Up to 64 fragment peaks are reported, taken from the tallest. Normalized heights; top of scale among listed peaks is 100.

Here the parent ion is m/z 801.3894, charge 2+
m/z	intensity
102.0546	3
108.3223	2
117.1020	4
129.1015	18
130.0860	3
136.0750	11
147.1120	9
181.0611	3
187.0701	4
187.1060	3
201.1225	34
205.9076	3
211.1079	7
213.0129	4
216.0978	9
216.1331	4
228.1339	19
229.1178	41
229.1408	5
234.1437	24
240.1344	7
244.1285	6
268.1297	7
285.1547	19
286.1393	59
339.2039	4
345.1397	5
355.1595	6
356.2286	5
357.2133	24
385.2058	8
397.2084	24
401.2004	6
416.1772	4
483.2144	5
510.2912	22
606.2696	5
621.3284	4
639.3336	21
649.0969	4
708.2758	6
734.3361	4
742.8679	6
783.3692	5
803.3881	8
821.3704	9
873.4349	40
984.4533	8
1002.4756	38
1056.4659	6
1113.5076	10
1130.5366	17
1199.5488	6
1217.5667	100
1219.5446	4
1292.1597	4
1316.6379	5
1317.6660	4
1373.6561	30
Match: VQ[+0.9840]GVSQEAYELYSK
Confidence: confident
PTMs: deamidation on Q2; Intensity explained: 78%; Observed mass: 1600.764 Da
Peak assignments: 147.1120 -> y1; 234.1437 -> y2; 397.2084 -> y3; 510.2912 -> y4; 639.3336 -> y5; 873.4349 -> y7; 1002.4756 -> y8; 1130.5366 -> y9; 1217.5667 -> y10; 1316.6379 -> y11; 1373.6561 -> y12; 229.1178 -> b2; 286.1393 -> b3; 385.2058 -> b4; 129.1015 -> y1-H2O; 130.0860 -> y1-NH3; 216.1331 -> y2-H2O; 621.3284 -> y5-H2O; 1113.5076 -> y9-NH3; 1199.5488 -> y10-H2O; 211.1079 -> b2-H2O; 268.1297 -> b3-H2O; 201.1225 -> a2; 357.2133 -> a4; 187.0701 -> int(Q[+0.9840]G); 187.1060 -> int(VS); 216.0978 -> int(SQ); 244.1285 -> int(GVS); 345.1397 -> int(SQE); 416.1772 -> int(SQEA); 102.0546 -> immonium E; 136.0750 -> immonium Y

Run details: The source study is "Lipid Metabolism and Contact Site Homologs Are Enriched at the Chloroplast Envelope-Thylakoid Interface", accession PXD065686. Organism of origin: Lathyrus oleraceus. The protease here was trypsin. Tandem mass spectra were obtained on Orbitrap Eclipse.